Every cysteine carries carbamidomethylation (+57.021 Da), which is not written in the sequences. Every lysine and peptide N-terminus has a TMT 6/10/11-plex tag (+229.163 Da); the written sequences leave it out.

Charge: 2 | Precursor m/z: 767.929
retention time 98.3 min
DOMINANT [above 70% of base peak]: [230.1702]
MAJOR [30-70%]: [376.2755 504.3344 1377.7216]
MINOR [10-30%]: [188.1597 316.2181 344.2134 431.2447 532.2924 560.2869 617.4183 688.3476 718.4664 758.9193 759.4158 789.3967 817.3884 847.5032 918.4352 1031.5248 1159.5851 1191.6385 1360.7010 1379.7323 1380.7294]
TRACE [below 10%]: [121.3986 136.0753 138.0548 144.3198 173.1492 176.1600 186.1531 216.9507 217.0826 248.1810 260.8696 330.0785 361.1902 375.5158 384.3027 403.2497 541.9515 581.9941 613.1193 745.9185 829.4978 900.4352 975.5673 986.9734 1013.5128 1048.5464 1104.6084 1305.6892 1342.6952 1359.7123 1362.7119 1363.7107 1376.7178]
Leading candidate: NSEQETLQK 99%
Chemical formula: C59[13C]8H113N15[15N]2O23 | Monoisotopic mass: 1533.8404 Da | Backbone bonds with an ion: 8 of 8 | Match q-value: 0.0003 | Protein match: NBAS subunit of NRZ tethering complex (NBAS, A2RRP1) | Organism: Homo sapiens | Precursor neutral mass: 1533.843 Da | Order not shown by the fragments: none
Assignments:
- 217.0826: int SE
- 230.1702: cleaved tag
- 316.2181: a1
- 344.2134: b1
- 376.2755: y1
- 403.2497: a2
- 431.2447: b2
- 504.3344: y2
- 532.2924: a3
- 560.2869: b3
- 617.4183: y3
- 688.3476: b4
- 718.4664: y4
- 758.9193: precursor-H2O²⁺
- 759.4158: precursor-NH3²⁺
- 789.3967: a5
- 817.3884: b5
- 829.4978: y5-H2O
- 847.5032: y5
- 918.4352: b6
- 975.5673: y6
- 1013.5128: b7-H2O
- 1031.5248: b7
- 1104.6084: y7
- 1159.5851: b8
- 1191.6385: y8

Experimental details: The sample is from Homo sapiens. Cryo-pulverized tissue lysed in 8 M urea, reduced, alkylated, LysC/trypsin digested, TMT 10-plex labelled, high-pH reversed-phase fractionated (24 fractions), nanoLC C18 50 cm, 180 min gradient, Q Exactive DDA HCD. Sample conditions: material: lung tissue; clinical group: never-smoker lung adenocarcinoma without EGFR or ALK alteration; extract: tryptic peptides, high-pH reversed-phase fraction, global proteome; fraction: 22. The digestion used trypsin. Fragmentation by HCD; spectra measured on Q Exactive.